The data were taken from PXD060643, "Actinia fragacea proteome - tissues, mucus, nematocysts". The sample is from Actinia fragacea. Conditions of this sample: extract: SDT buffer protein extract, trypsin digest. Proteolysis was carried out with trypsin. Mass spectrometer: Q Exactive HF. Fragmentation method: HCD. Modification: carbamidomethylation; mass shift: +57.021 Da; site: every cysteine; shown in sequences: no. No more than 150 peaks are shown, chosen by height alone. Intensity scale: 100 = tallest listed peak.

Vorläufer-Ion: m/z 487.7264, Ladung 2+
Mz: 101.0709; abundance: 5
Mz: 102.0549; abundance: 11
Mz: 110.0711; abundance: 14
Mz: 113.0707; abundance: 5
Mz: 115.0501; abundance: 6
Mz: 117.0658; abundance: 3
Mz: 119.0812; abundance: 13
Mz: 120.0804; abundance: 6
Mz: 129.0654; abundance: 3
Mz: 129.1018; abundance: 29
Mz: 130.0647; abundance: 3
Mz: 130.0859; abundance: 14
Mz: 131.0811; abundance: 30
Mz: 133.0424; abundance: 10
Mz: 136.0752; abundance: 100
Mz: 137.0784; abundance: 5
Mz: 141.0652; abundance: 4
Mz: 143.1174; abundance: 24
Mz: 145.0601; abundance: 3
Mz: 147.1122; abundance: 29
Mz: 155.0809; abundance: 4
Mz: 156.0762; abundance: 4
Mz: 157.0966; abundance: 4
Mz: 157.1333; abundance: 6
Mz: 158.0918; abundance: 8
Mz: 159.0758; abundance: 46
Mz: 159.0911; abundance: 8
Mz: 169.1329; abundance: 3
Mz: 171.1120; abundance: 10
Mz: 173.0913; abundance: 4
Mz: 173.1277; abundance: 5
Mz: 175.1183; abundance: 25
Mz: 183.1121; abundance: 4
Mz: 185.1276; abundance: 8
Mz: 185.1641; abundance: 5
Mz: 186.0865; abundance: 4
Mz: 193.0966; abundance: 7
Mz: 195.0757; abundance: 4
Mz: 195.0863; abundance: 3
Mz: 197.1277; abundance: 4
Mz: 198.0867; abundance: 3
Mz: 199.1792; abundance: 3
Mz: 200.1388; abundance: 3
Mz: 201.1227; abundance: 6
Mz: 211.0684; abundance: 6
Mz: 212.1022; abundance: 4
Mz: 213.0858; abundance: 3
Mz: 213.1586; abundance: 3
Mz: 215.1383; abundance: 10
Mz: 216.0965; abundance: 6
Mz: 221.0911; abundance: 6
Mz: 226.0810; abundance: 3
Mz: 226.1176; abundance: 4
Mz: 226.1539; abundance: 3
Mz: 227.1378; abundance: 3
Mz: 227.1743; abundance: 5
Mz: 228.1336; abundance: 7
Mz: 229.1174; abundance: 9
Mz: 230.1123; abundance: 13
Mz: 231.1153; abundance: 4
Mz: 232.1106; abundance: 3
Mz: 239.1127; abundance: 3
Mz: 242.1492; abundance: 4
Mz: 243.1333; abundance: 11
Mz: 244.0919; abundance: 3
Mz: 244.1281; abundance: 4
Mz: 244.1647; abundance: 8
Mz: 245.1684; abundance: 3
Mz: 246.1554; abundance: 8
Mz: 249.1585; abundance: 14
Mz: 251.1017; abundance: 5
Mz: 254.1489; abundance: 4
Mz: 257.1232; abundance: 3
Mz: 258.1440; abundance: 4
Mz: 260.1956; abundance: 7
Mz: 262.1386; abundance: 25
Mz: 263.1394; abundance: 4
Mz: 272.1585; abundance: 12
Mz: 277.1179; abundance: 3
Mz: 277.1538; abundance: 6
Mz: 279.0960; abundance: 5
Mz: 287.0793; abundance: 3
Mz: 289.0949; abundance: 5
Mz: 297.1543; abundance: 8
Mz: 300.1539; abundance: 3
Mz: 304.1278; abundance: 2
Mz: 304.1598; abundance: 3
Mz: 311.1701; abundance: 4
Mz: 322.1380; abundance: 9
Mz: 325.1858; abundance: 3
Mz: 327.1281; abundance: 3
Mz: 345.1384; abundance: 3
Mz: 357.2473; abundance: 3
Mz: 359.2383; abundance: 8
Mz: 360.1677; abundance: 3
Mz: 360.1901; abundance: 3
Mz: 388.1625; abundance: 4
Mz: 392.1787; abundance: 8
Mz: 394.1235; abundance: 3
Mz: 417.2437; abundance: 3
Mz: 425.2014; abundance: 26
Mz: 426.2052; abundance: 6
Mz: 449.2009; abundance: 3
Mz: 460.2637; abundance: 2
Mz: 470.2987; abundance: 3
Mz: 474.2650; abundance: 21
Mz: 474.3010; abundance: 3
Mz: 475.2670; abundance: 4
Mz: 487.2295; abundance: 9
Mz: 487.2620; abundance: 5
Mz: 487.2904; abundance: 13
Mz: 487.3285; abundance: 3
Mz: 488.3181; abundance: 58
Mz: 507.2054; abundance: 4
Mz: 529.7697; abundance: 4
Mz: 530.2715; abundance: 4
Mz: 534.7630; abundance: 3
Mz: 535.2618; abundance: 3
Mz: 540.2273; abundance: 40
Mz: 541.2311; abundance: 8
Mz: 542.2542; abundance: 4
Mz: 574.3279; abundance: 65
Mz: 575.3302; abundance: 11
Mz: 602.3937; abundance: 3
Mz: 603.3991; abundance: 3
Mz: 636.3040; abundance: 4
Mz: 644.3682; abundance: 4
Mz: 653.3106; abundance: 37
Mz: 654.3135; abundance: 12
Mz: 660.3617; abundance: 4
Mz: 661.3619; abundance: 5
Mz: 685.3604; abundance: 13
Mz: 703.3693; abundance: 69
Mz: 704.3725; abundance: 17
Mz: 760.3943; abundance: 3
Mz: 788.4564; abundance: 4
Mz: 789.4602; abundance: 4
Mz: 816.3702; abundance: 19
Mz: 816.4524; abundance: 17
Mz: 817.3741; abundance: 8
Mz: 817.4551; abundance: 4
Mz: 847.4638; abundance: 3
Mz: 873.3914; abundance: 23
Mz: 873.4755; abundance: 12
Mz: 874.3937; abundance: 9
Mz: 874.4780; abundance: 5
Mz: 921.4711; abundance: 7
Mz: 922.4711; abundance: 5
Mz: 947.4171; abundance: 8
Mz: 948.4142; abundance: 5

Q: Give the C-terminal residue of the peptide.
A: Lysine, written K.

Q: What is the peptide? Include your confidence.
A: TGYIDYDK, very high

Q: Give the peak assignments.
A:
147.1122  y1
262.1386  y2
425.2014  y3
540.2273  y4
653.3106  y5
816.3702  y6
873.3914  y7
159.0758  b2
322.1380  b3
129.1018  y1-H2O
130.0859  y1-NH3
244.1281  y2-H2O
141.0652  b2-H2O
304.1278  b3-H2O
131.0811  a2
392.1787  internal YID
394.1235  internal DYD
449.2009  internal GYID
507.2054  internal IDYD
136.0752  imm Y
137.0784  imm Y+i
263.1394  y2+i
426.2052  y3+i
541.2311  y4+i
654.3135  y5+i
817.3741  y6+i
874.3937  y7+i

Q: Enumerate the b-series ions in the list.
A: b2 and b3.

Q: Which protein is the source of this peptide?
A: Serine hydroxymethyltransferase (LOC116295461, A0A6P8HUZ8, Actinia tenebrosa), residues 191 to 198 (shared; other genes: 1).

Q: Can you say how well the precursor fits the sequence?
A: The m/z calculates to 487.7269, so the error is -1.1 ppm.

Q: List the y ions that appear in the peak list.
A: y1, y2, y3, y4, y5, y6 and y7.